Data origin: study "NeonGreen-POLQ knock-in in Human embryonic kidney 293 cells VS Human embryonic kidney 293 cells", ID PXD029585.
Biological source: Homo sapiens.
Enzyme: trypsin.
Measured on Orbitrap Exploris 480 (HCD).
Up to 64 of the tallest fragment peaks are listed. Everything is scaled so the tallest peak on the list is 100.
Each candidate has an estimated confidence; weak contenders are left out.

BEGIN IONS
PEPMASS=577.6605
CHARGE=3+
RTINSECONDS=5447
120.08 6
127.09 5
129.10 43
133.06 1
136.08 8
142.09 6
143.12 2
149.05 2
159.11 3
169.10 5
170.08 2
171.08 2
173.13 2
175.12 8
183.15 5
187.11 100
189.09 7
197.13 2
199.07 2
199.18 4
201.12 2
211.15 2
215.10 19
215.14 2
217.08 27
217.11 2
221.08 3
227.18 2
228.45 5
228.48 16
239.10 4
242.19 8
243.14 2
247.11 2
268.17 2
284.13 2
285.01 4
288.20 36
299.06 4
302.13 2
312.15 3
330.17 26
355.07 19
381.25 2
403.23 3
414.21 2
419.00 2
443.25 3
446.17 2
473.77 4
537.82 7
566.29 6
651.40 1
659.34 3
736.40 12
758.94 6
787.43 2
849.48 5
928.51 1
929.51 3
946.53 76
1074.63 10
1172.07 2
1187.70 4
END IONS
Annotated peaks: imm(Y) (136.08), y1 (175.12), int PL-CO (183.15), a2 (187.11), int SE-CO (189.09), int SE-H2O (199.07), int LL-CO (199.18), int PL (211.15), b2 (215.10), int SE (217.08), int LL (227.18), int LK (242.19), int PLG (268.17), b3-H2O (284.13), y2 (288.20), b3 (302.13), int SEL-H2O (312.15), int SEL (330.17), int PLGL (381.25), y3 (403.23), int SELL (443.25), y8++ (473.77), y9++ (537.82), y4 (566.29), int PLGLYD (659.34), y6 (736.40), y13++ (758.94), y7 (849.48), y8-H2O (928.51), y8-NH3 (929.51), y8 (946.53), y9 (1074.63), y10 (1187.70)
Likeliest peptide: DVSELLKPLGLYDLR
Est. probability: 99%
Next best: none
Mass error: -1.0 ppm
Bonds covered: 11 of 14
Residues the ladder does not order: D1-V2, E4-L5, G10-L11